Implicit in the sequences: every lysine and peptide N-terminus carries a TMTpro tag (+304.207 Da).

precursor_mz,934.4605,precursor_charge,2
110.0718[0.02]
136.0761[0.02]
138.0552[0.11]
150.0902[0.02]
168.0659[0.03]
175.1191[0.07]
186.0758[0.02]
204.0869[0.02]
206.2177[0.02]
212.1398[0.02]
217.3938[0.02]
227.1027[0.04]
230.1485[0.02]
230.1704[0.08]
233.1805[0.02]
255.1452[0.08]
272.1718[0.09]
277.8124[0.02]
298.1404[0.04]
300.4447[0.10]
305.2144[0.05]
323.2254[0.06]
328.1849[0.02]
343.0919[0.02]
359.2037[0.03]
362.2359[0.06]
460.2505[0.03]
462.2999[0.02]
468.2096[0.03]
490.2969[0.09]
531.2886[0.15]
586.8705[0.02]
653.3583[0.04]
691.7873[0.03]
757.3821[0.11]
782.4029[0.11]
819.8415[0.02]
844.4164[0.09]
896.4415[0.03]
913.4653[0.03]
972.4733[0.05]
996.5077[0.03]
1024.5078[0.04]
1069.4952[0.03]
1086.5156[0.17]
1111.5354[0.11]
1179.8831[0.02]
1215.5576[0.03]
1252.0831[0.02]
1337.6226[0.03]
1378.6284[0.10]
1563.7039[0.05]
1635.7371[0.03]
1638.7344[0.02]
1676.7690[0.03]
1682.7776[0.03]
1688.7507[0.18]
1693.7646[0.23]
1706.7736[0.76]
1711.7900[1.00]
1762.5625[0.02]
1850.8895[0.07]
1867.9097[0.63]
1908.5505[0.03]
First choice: GQYENQSPEATSPR
Confidence in the match: almost certain
PTMs: only the fixed ones; Precursor error: +1.7 ppm; Matched intensity: 42%; Bond coverage: 12 of 13; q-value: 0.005; Protein match: Tensin-1 (TNS1, Q9HBL0); Protein positions: 1026-1039; Measured neutral mass: 1866.906 Da; Cleavage: one end was not made by the enzyme
Identified fragments:
136.0761: immonium Y
175.1191: y1
255.1452: y2-17
272.1718: y2
298.1404: internal-PEA
305.2144: cleaved tag
359.2037: y3
362.2359: b1
460.2505: y4
462.2999: a2
490.2969: b2
531.2886: y5
653.3583: b3
757.3821: y7
782.4029: b4
844.4164: y8
896.4415: b5
972.4733: y9
996.5077: a6
1024.5078: b6
1069.4952: y10-17
1086.5156: y10
1111.5354: b7
1215.5576: y11
1337.6226: b9
1378.6284: y12
1676.7690: b13-17
1867.9097: precursor

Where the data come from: The origin of the sample is Homo sapiens. Recorded for this sample: material: left ventricular myocardium. Proteolytic enzyme: trypsin. Instrument for these spectra: Q Exactive HF-X. The software merged each recognised isotope cluster into one peak at charge 1.